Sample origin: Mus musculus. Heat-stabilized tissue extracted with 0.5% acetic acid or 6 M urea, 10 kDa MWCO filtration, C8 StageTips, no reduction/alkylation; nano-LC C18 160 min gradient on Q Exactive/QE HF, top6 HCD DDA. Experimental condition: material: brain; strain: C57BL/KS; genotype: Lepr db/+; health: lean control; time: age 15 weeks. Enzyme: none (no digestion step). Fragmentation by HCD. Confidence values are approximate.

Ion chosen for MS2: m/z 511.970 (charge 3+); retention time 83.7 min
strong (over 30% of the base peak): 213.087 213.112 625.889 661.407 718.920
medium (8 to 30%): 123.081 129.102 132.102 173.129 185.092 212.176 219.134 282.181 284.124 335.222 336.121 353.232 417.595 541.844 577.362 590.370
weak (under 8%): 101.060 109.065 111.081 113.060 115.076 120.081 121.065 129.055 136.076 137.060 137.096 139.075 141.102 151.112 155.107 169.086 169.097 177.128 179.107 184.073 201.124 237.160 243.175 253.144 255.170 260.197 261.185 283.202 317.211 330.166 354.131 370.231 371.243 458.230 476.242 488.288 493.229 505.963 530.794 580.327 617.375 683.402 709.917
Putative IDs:
  PDAPAAQLARALLRA 0.90
Modified residues: none
Matched intensity: 51%
Cleavages seen: 5 of 14
Source protein: ProSAAS (Pcsk1n, Q9QXV0)
Organism: Mus musculus
Precursor neutral mass: 1532.888 Da
Annotated peaks: 141.102 is internal AP-CO, 169.097 is internal AP, 185.092 is a2, 213.087 is b2, 284.124 is b3, 417.595 is y12 3+, 505.963 is p-H2O 3+, 541.844 is y10 2+, 577.362 is y11 2+, 617.375 is y12-NH3 2+, 625.889 is y12 2+, 661.407 is y13 2+, 709.917 is y14-H2O 2+, 718.920 is y14 2+